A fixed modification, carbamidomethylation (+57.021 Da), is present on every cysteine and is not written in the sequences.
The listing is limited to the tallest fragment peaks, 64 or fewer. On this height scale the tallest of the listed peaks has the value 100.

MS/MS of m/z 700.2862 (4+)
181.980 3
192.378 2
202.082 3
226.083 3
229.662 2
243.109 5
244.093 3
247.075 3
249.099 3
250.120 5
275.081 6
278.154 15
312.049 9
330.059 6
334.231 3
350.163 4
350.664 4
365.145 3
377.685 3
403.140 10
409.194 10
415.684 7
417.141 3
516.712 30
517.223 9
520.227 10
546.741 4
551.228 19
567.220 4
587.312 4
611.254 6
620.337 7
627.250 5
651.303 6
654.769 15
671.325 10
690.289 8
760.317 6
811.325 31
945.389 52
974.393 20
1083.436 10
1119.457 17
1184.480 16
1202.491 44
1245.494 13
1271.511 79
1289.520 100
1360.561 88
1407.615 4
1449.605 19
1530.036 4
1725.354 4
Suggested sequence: FERQ(+0.98)HMDSSTSAASSSNYCNQMMK
How sure: fair
Fragment assignments:
mz,ion
202.082,int(SN)
243.109,int(NQ)
247.075,int(MD)
275.081,int(CN)
278.154,y2
350.163,b5 2+
365.145,int(SNY)
403.140,int(CNQ)
409.194,y3
415.684,b6 2+
516.712,b8 2+
520.227,y4-NH3
551.228,b9-H2O 2+
651.303,y5
760.317,b14-NH3 2+
811.325,y6
945.389,b7
974.393,y7
1119.457,b9
1202.491,b10-H2O
1289.520,b11-H2O
1360.561,b12-H2O
1449.605,b13

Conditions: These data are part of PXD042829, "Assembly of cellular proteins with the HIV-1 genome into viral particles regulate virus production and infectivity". The biological source of the sample is Homo sapiens. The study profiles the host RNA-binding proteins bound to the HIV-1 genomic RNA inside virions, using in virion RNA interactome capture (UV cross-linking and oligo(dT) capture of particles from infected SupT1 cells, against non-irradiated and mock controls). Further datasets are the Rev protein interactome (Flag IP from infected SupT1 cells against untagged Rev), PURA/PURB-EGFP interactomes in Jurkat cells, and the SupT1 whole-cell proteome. Conditions of this sample: strain: SupT1; material: virion RNA interactome capture eluate (oligo(dT) capture of purified viral particles). Enzymatic digestion was performed using trypsin. What were the spectra measured on? Q Exactive. Peaks come from MaxQuant's processed lists, in which most multiply charged fragments are given as 1+.